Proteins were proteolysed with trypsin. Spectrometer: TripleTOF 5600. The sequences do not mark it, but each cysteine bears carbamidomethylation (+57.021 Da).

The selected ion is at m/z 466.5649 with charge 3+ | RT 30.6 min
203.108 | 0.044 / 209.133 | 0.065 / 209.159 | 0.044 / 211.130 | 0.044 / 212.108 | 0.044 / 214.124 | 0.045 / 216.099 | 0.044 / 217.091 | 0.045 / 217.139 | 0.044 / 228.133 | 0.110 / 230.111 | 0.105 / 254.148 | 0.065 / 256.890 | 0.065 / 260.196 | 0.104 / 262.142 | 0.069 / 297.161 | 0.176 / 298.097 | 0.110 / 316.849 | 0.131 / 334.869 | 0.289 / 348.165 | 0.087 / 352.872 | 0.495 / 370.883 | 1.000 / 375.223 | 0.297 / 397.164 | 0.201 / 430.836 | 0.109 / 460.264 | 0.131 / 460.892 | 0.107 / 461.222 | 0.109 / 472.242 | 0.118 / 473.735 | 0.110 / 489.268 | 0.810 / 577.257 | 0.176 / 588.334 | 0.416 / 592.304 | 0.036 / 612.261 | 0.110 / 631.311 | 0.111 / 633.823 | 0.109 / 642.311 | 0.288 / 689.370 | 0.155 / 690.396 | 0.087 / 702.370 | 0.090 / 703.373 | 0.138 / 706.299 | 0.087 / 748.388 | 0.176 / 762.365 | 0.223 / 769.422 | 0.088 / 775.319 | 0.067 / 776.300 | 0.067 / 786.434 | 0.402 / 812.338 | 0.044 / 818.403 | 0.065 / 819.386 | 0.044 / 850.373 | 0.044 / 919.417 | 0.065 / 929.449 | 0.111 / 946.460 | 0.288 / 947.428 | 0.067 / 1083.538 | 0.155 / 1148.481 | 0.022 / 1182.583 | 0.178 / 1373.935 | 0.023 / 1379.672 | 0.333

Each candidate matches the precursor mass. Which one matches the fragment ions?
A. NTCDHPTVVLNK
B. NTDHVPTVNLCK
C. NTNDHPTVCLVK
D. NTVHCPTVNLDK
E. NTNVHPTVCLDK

(D)
For the b and y ions, the match counts are 2 for A, 2 for B, 2 for C, 12 for D and 4 for E.

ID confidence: 99%
Fragment annotation:
216.10	b2
228.13	internal NL
262.14	y2
297.16	b3-H2O
298.10	internal HC
375.22	y3
397.16	b7-NH3^2
460.89	prec-NH3^3
472.24	y4-NH3
473.74	y8^2
489.27	y4
588.33	y5
612.26	b5
633.82	y11-NH3^2
689.37	y6
769.42	y7-NH3
786.43	y7
929.45	y8-NH3
946.46	y8
1083.54	y9
1182.58	y10